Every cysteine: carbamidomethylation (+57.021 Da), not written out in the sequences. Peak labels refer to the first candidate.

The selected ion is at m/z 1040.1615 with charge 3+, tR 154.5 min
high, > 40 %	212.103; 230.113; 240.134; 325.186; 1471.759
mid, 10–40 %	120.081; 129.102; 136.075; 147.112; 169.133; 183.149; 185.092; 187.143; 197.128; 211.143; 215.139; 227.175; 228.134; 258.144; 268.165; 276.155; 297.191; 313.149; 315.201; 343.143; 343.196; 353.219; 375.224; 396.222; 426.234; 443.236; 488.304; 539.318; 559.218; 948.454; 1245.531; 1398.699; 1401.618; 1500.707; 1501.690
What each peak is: [(147.112, "y1 +K"), (276.155, "y2 +E"), (375.224, "y3 +V"), (488.304, "y4 +L"), (948.454, "y8"), (1245.531, "y10 +CH"), (1401.618, "y12 +GV"), (1500.707, "y13 +V"), (230.113, "b3 +GAT"), (343.196, "b4 +L"), (129.102, "y1-H2O"), (258.144, "y2-H2O"), (212.103, "b3-H2O"), (325.186, "b4-H2O"), (539.318, "b6-H2O"), (1501.690, "b14-H2O"), (315.201, "a4"), (187.143, "internal-TL-CO"), (197.128, "internal-TL-H2O"), (215.139, "internal-TL"), (227.175, "internal-LL"), (228.134, "internal-QV"), (313.149, "internal-TPN"), (343.143, "internal-PNM"), (426.234, "internal-LTPN"), (559.218, "internal-PNMSE"), (120.081, "imm(F)")]
Ranking:
1. GATLLTPNMSEFEQVVGVCHTDDELVEK (90%)
Modifications: only the fixed ones
Chemical formula: C133H212N34O48S2
Theoretical neutral mass: 3117.4635 Da
Intensity explained: 70%
Backbone bonds with an ion: 10 of 27
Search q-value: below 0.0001
Protein match: Bifunctional protein HldE (hldE, B4EW46)
Residues: 188-215

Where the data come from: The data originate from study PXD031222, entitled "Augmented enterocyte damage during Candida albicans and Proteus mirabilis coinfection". Species listed for the study: Candida albicans and Proteus mirabilis HI4320. The protein sample was treated with trypsin for digestion. These spectra were measured on Q Exactive HF.